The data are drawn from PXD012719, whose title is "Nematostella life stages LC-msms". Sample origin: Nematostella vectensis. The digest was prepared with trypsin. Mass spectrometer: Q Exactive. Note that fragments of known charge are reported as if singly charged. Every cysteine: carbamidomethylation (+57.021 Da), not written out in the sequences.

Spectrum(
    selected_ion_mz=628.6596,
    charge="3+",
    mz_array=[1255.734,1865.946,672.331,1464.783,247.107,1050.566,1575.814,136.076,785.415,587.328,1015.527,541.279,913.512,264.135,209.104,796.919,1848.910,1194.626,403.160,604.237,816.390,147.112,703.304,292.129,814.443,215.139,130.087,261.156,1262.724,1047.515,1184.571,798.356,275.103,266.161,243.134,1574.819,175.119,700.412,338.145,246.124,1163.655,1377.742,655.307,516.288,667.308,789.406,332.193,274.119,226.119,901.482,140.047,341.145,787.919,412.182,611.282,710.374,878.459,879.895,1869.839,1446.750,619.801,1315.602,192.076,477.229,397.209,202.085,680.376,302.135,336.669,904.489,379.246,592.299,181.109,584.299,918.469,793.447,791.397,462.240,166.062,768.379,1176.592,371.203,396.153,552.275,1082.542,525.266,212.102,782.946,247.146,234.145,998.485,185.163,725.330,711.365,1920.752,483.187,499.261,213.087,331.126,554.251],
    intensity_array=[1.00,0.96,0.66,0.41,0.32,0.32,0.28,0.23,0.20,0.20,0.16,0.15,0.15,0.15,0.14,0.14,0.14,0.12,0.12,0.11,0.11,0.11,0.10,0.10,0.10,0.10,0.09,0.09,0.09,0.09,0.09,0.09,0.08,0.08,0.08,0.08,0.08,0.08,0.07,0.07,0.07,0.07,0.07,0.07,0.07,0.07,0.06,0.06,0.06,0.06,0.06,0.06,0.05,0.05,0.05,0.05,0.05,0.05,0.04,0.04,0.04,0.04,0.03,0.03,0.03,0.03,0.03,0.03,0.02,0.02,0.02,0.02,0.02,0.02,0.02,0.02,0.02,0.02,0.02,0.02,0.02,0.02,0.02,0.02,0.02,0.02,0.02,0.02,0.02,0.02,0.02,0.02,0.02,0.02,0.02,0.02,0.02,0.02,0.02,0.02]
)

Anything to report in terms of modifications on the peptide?
The answer is no.

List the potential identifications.
QYQSDVIHKIPNEANK, very strong

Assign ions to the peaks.
y1 147.112 | y2 261.156 | y3 332.193 | y6 672.331 | y6++ 336.669 | y7 785.415 | y8 913.512 | y9 1050.566 | y10 1163.655 | y11 1262.724 | y12 1377.742 | y13 1464.783 | y14++ 796.919 | y15++ 878.459 | b2 292.129 | y1-NH3 130.087 | y6-NH3 655.307 | y12-H2O++ 680.376 | y14-H2O 1574.819 | y14-NH3 1575.814 | y14-H2O++ 787.919 | b2-H2O 274.119 | b2-NH3 275.103 | b3-NH3 403.160 | b5-H2O 604.237 | b6-H2O 703.304 | b7-H2O 816.390 | b8-H2O++ 477.229 | b9-H2O++ 541.279 | b10-H2O 1194.626 | a2 264.135 | int(PN) 212.102 | int(HK) 266.161 | int(SDV) 302.135 | int(QSD) 331.126 | int(PNE) 341.145 | int(IHK) 379.246 | int(PNEA) 412.182 | immonium Y 136.076

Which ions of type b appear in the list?
b2.